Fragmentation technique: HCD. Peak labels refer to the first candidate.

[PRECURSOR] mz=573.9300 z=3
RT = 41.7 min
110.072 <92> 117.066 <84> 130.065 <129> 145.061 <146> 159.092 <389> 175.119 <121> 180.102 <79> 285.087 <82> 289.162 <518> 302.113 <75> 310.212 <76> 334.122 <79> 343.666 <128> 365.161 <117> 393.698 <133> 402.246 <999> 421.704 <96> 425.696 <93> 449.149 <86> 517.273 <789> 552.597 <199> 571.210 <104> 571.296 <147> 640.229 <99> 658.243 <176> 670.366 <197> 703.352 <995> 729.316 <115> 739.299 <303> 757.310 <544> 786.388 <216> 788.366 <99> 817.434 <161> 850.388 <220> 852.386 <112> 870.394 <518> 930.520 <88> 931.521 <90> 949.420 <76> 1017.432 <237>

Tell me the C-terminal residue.
R (arginine).

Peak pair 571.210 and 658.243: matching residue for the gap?
The separation is 87.033, consistent with serine (S) at residue mass 87.032.

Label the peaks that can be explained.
[(175.119, "y1"), (289.162, "y3"), (402.246, "y4"), (517.273, "y5"), (703.352, "y6"), (850.388, "y7"), (425.696, "y7^2"), (788.366, "y14^2"), (145.061, "b2"), (571.210, "b6"), (658.243, "b7"), (757.310, "b8"), (870.394, "b9"), (1017.432, "b10"), (343.666, "y6-17^2"), (786.388, "y7-64"), (393.698, "y7-64^2"), (640.229, "b7-18"), (739.299, "b8-18"), (852.386, "b9-18"), (117.066, "a2"), (729.316, "a8"), (552.597, "precursor-64^3"), (302.113, "int(WD)"), (334.122, "int(M(ox)W)"), (449.149, "int(M(ox)WD)"), (110.072, "imm H"), (159.092, "imm W")]

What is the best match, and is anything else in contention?
* SGSSDHSVIM(ox)WDIGGR (confidence 0.99)

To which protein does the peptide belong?
WD repeat and FYVE domain-containing protein 2 (WDFY2, Q96P53), residues 216 to 231.

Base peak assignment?
That's y4 at m/z 402.246, in other words the last 4 residues (IGGR), charge 1+.